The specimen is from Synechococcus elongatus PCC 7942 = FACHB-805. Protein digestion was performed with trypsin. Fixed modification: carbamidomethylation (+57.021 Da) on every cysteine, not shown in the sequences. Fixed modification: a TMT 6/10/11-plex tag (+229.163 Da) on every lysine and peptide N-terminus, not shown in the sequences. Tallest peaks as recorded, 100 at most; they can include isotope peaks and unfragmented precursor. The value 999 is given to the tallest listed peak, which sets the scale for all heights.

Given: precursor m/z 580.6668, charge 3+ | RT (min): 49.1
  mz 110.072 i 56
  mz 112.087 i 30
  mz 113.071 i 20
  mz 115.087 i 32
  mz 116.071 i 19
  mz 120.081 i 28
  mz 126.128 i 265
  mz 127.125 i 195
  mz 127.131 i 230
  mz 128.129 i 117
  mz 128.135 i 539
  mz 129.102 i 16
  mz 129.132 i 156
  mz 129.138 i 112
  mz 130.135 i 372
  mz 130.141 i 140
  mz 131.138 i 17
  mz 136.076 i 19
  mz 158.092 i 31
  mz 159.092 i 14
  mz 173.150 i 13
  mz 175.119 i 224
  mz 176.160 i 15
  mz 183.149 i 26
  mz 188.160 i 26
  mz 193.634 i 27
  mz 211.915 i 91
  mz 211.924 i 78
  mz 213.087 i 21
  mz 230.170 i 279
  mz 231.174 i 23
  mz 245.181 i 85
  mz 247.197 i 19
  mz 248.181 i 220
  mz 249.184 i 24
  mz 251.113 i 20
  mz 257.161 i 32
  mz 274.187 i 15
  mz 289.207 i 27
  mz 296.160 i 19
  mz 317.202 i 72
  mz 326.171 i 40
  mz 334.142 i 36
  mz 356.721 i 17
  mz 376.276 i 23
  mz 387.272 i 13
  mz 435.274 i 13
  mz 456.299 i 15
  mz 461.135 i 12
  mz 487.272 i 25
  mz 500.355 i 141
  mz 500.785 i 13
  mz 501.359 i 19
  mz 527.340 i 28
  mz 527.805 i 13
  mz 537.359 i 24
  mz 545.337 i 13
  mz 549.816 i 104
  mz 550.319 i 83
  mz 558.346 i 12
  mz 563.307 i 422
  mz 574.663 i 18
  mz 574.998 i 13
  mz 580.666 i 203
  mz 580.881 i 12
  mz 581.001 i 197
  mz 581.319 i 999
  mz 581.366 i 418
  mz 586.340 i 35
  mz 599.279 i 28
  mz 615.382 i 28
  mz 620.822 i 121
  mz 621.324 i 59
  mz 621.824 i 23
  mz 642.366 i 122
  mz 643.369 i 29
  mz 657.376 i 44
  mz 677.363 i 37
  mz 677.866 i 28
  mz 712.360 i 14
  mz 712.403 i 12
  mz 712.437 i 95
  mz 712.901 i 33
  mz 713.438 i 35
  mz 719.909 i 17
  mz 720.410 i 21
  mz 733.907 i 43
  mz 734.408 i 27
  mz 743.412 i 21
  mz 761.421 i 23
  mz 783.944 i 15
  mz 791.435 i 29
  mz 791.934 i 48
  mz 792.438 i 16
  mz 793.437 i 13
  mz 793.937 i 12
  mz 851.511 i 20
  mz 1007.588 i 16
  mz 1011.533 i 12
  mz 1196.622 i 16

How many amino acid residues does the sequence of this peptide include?
13 residues in total.

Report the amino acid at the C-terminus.
That is arginine (R).

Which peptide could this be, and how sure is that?
SPIDTERPDLLVR (0.99)

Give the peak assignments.
112.087 = immonium R-NH3; 126.128 = tag reporter; 127.125 = tag reporter; 127.131 = tag reporter; 128.129 = tag reporter; 128.135 = tag reporter; 129.132 = tag reporter; 129.138 = tag reporter; 130.135 = tag reporter; 130.141 = tag reporter; 131.138 = tag reporter; 158.092 = y(1)-NH3; 175.119 = y(1); 213.087 = int(PD); 230.170 = tag ion; 231.174 = tag ion 13C; 257.161 = y(2)-NH3; 274.187 = y(2); 289.207 = a(1); 317.202 = b(1); 326.171 = int(PID); 356.721 = y(6)²⁺; 387.272 = y(3); 500.355 = y(4); 501.359 = y(4) 13C; 527.340 = b(3); 549.816 = y(9)²⁺; 550.319 = y(9)²⁺ 13C; 563.307 = b(8)²⁺; 574.663 = p-H2O³⁺; 574.998 = p-H2O³⁺ 13C; 580.666 = p³⁺; 581.001 = p³⁺ 13C; 615.382 = y(5); 620.822 = b(9)²⁺; 621.324 = b(9)²⁺ 13C; 621.824 = b(9)²⁺ 13C2; 642.366 = b(4); 643.369 = b(4) 13C; 677.363 = b(10)²⁺; 677.866 = b(10)²⁺ 13C; 712.360 = int(PIDTER); 712.403 = y(12)²⁺; 712.437 = y(6); 713.438 = y(6) 13C; 733.907 = b(11)²⁺; 734.408 = b(11)²⁺ 13C; 743.412 = b(5); 851.511 = y(7)-NH3; 1011.533 = b(7)-NH3; 1196.622 = y(10)-NH3

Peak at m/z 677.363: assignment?
m/z 677.363 is due to b(10)²⁺, that is, the first 10 residues (SPIDTERPDL), charge 2+.

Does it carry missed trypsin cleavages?
No, none.

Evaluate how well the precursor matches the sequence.
Calculated m/z: 580.6666; error: +0.3 ppm.